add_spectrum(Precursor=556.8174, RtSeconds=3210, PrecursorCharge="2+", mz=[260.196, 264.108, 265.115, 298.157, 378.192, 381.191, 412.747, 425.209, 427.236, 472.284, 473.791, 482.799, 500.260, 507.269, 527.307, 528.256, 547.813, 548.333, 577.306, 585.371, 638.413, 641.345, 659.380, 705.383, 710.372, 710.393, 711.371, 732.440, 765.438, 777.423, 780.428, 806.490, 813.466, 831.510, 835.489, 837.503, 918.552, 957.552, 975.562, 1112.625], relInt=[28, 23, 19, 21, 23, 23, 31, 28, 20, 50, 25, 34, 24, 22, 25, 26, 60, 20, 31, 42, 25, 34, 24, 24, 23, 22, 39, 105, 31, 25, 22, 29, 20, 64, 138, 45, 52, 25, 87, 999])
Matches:
  HGSVFISLPR: high
Mods: none
Cleavages seen: 5 of 9
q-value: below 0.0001
Protein: DNA topoisomerase 1 (topA, A0A1M5FPT6)
Protein's organism: Flavobacterium johnsoniae
Observed mass: 1111.620 Da
Order not fixed by the main ion series: G2-S3, S7-R10
Peak annotations:
- b3-H2O, 264.108
- b4, 381.191
- y4, 472.284
- a5, 500.260
- b5, 528.256
- parent-H2O(2+), 547.813
- y5, 585.371
- b6, 641.345
- y6, 732.440
- y7, 831.510
- y9-H2O, 957.552
- y9, 975.562
- parent, 1112.625

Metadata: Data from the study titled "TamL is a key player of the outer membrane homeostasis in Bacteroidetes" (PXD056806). The sample derives from Flavobacterium johnsoniae. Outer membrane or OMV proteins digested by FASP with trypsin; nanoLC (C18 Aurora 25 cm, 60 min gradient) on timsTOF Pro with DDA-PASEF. Sample conditions: medium: CYE medium. The protein sample was treated with trypsin for digestion. The peptides were measured on timsTOF Pro.